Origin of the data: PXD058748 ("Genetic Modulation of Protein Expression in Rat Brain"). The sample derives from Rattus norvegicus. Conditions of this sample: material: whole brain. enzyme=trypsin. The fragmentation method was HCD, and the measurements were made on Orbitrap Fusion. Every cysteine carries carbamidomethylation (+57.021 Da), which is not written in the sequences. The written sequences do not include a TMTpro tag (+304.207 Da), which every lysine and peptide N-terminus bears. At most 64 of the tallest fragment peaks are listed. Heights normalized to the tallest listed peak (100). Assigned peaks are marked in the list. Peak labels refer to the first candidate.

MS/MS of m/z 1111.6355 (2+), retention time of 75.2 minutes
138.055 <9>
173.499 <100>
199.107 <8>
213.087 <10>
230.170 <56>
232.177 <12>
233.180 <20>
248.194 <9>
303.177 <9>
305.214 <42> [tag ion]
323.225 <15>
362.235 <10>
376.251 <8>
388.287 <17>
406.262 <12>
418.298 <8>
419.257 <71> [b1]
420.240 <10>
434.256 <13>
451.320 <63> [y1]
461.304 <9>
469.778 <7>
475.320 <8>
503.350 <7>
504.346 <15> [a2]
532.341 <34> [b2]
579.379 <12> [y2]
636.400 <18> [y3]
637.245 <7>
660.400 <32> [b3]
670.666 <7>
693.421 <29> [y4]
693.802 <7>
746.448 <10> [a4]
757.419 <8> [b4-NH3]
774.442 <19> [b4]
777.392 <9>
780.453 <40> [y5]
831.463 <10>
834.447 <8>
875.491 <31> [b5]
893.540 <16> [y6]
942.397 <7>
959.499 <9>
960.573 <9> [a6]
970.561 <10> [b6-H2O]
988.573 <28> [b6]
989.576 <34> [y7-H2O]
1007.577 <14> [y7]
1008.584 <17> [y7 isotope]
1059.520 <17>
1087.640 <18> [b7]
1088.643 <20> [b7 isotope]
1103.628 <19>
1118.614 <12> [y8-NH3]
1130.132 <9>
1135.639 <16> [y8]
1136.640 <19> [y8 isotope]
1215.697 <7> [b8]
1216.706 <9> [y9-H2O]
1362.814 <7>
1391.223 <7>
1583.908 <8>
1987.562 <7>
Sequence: NIQNTLVQNLSGGQK, secure
PTMs: only the fixed ones; Mass error: -5.0 ppm; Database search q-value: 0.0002; Organism: Rattus norvegicus